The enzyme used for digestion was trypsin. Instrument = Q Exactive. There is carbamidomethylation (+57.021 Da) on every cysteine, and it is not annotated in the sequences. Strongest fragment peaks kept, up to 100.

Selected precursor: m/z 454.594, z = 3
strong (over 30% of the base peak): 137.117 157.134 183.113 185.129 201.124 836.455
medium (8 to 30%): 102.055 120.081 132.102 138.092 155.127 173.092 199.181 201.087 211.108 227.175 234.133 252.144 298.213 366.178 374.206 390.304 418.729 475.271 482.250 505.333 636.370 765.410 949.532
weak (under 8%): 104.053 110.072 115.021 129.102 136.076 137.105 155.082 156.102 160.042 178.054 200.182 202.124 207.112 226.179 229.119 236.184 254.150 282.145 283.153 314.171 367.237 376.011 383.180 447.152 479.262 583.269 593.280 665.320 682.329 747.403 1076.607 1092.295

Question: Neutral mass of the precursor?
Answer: 1360.760 Da, calculated as (m/z − 1.00728) × 3.

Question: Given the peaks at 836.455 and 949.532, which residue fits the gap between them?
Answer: The separation is 113.077, consistent with leucine or isoleucine (L/I) at residue mass 113.084.

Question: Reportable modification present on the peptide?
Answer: Yes, the following: a heavy SILAC label on K10 and a heavy SILAC label on K12.

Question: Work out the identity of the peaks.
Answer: 201.124: a(2) | 137.117: y(1)-H2O | 836.455: y(7) | 102.055: a(1) | 765.410: y(6) | 636.370: y(5) | 390.304: y(3) | 475.271: y(8)^2 | 155.127: y(1) | 418.729: y(7)^2 | 949.532: y(8) | 211.108: b(2)-H2O | 298.213: ALL internal | 374.206: y(6)-H2O^2 | 505.333: y(4) | 482.250: MDK(+8.01)V internal | 314.171: LAE internal | 383.180: MDK(+8.01) internal | 104.053: immonium M | 282.145: b(3)-H2O | 229.119: b(2) | 447.152: AEMD internal | 747.403: y(6)-H2O | 236.184: y(2)-H2O | 202.124: a(2) iso1

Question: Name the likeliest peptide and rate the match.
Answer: EVALLAEMDK(+8.01)VK(+8.01)
Confidence: 99%
Alternative assignments: none in contention

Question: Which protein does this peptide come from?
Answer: Spermatogenesis-associated serine-rich protein 2 (SPATS2, Q86XZ4), residues 285 to 296.

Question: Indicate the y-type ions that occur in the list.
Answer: y1, y3, y4, y5, y6, y7 and y8.

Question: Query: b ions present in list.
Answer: b2.

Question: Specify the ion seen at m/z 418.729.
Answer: The annotation at m/z 418.729 is y(7)^2, which stands for the last 7 residues (AEMDKVK), charge 2+.